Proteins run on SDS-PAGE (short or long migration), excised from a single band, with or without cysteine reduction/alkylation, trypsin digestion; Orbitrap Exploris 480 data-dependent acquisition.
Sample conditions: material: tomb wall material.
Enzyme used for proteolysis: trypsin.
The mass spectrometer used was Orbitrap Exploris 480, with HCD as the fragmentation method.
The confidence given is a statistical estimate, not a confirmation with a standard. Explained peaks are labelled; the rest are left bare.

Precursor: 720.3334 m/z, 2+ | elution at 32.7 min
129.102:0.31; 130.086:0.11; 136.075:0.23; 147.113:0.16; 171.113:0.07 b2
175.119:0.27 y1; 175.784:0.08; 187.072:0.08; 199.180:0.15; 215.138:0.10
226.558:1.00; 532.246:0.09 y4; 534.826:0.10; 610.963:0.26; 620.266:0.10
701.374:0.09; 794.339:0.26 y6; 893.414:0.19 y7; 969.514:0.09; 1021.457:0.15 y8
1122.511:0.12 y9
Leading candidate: LGM(+15.99)TQVFDENNR
ID confidence: very high, 99%
Modified residues: oxidation on M3 | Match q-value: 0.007 | Observed mass: 1438.652 Da | Order not fixed by the main ion series: L1-G2, F7-D8, E9-N11